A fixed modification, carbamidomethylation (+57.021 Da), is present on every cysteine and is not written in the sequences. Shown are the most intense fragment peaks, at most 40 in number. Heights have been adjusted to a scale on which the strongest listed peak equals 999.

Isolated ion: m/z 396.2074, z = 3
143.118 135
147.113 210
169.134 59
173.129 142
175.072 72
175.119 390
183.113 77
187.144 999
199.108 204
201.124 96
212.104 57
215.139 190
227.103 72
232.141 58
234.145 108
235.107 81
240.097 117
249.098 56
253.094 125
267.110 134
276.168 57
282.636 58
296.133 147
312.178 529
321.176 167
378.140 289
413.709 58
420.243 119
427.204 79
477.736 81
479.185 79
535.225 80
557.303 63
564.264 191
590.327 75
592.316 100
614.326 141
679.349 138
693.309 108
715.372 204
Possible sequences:
1. TLEQTGHVSSK [99%]
Modified residues: none
Mass error: +1.2 ppm
Matched intensity: 40%
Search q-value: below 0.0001
From protein: IQ motif containing GTPase activating protein 2 (Iqgap2, A0A8I6AM38)
Organism: Rattus norvegicus
Annotated peaks:
143.118 135 none
147.113 210 y1
169.134 59 none
173.129 142 none
175.072 72 none
175.119 390 none
183.113 77 none
187.144 999 a2
199.108 204 none
201.124 96 none
212.104 57 none
215.139 190 b2
227.103 72 none
232.141 58 none
234.145 108 y2
235.107 81 none
240.097 117 none
249.098 56 none
253.094 125 none
267.110 134 none
276.168 57 none
282.636 58 none
296.133 147 internal-TGH
312.178 529 none
321.176 167 y3
378.140 289 none
413.709 58 y8-NH3++
420.243 119 y4
427.204 79 none
477.736 81 y9-H2O++
479.185 79 none
535.225 80 none
557.303 63 y5
564.264 191 none
590.327 75 none
592.316 100 none
614.326 141 y6
679.349 138 none
693.309 108 none
715.372 204 y7

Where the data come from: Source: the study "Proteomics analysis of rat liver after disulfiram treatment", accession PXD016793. Origin (species): Rattus norvegicus. Recorded for this sample: strain: Sprague-Dawley; material: liver; treatment: disulfiram; dose: 100 mg/kg body weight; medium: standard diet; time: 12 weeks. Digestion enzyme: trypsin. These are HCD spectra acquired on Q Exactive.